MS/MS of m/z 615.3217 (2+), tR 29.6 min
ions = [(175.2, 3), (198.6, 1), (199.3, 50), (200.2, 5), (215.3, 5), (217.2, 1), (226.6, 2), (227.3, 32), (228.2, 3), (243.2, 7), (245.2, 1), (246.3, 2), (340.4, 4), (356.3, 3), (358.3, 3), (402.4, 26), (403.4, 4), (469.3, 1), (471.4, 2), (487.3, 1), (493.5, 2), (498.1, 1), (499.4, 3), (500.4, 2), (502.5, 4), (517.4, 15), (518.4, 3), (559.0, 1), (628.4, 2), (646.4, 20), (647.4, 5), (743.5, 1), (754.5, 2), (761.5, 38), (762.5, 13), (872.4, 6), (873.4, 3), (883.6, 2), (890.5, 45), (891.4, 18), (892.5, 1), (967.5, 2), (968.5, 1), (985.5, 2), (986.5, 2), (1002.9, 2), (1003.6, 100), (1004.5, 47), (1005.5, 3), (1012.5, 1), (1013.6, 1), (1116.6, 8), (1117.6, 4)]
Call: IILEDEN[+0.9840]GVAR, 95%
Modified residues: deamidation on N7; Monoisotopic mass: 1228.6299 Da; Precursor error: -0.9 ppm; Intensity explained: 87%; Bonds covered: 9 of 10; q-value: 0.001; Precursor neutral mass: 1228.629 Da; Order not shown by the fragments: G8-V9
Identified fragments: 1003.6 y9; 199.3 a2; 1004.5 y9+i; 890.5 y8; 761.5 y7; 227.3 b2; 402.4 y4; 646.4 y6; 891.4 y8+i; 517.4 y5; 762.5 y7+i; 1116.6 y10; 872.4 y8-H2O; 647.4 y6+i; 502.5 y9²⁺; 340.4 b3; 1117.6 y10+i; 403.4 y4+i; 175.2 y1; 518.4 y5+i; 499.4 y5-H2O; 985.5 y9-H2O; 246.3 y2

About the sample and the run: Experimental condition: organism: enrichment culture (Acetobacterium wieringae and Comamonas sp.); material: cells; medium: H2/bicarbonate minimal medium; treatment: no isoprene; time: 10 days. Enzyme used for proteolysis: trypsin. The measurements used Orbitrap Fusion Lumos as the mass spectrometer and HCD for fragmentation. Fragment masses are of low resolution, good to about 0.5 m/z.